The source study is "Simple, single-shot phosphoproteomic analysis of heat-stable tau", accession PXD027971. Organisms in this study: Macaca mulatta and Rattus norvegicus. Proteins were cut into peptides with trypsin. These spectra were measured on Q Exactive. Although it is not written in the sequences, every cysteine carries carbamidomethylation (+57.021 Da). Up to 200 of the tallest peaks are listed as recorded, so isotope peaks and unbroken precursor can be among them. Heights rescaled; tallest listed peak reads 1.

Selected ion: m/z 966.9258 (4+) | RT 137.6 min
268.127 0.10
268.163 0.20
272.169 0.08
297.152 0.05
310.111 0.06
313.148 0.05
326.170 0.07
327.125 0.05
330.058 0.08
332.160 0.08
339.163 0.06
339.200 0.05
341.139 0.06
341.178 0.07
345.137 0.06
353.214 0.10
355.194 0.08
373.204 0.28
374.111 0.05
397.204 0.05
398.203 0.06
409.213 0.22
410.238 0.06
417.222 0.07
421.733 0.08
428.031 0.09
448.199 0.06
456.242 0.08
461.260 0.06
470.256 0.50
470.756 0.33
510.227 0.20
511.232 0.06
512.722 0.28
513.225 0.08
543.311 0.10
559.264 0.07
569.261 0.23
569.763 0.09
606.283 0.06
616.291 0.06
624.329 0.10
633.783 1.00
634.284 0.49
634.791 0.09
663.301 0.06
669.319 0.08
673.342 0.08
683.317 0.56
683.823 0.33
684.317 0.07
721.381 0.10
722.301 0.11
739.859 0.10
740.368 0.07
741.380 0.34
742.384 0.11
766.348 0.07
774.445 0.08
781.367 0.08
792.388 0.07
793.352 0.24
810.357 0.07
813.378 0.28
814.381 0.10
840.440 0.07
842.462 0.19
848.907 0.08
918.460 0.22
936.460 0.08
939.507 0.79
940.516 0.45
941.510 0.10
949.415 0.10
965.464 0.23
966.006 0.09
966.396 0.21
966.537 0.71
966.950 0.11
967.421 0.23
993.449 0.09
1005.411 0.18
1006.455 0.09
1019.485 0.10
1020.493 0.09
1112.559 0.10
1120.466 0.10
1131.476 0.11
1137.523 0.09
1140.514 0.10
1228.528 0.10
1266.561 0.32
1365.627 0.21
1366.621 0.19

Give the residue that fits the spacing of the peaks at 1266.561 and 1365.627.
Subtraction gives 99.066, which matches the residue mass of valine (V) (99.068).

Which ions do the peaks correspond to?
m/z 326.17: b5++
m/z 332.16: int LM(ox)A
m/z 341.18: int PKD
m/z 355.19: y3-H2O
m/z 373.20: y3
m/z 417.22: b3
m/z 448.20: b7++
m/z 456.24: y4-H3PO4
m/z 512.72: b8++
m/z 513.23: b8++ isotope
m/z 569.26: b9++
m/z 569.76: b9++ isotope
m/z 624.33: y6-H3PO4
m/z 633.78: b10++
m/z 634.28: b10++ isotope
m/z 634.79: b10++ 2nd isotope
m/z 683.32: b11++
m/z 683.82: b11++ isotope
m/z 722.30: y6
m/z 739.86: b12++
m/z 766.35: b6
m/z 793.35: y7
m/z 813.38: b13++
m/z 848.91: b14++
m/z 1005.41: y9
m/z 1120.47: y21++
m/z 1131.48: y11-H3PO4
m/z 1137.52: b9
m/z 1266.56: b10
m/z 1365.63: b11
m/z 1366.62: b11 isotope

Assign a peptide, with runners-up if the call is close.
RPYPHDEELEVLM(ox)AAEAQAEPKDGS(ph)PDAPAT(ph)PEK [very strong]

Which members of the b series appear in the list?
b3, b5, b6, b7, b8, b9, b10, b11, b12, b13 and b14.

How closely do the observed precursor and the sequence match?
The calculated m/z comes out at 966.9232, for an error of +2.6 ppm.

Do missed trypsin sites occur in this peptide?
1, namely after K22.

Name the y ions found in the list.
y3, y6, y7, y9 and y21.